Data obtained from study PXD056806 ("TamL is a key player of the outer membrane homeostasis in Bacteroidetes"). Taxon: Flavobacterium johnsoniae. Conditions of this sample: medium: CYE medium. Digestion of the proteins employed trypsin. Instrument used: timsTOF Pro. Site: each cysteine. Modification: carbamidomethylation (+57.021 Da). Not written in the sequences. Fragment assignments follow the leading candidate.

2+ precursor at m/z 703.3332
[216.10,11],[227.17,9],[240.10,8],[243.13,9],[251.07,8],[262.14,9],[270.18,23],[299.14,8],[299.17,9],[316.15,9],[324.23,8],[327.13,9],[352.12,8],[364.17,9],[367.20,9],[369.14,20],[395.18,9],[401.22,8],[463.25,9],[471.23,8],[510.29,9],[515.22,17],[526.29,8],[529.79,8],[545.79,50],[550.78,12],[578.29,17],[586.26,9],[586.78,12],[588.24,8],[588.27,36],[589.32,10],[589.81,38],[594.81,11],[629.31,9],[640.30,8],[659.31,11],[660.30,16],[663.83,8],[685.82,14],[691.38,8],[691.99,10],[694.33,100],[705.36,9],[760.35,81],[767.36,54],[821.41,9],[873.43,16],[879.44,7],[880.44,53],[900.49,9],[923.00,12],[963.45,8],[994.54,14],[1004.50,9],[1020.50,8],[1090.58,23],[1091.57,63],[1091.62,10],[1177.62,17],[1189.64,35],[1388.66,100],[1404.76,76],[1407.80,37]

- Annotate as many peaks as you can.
  b2-NH3 = 240.10 | y2 = 262.14 | b3-NH3 = 369.14 | b4-H2O = 515.22 | y4 = 588.27 | y5 = 659.31 | p-H2O²⁺ = 694.33 | y6 = 760.35 | y7 = 873.43 | b8-H2O = 963.45 | y8 = 1020.50

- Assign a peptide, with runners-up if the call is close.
  QQEFLTAYYDK 0.99
Probable second peptide in the scan: EVSPIIEEYAQK (2+, m/z 703.36): b3 = 316.15 | y6 = 767.36 | y7 = 880.44 | y9 = 1090.58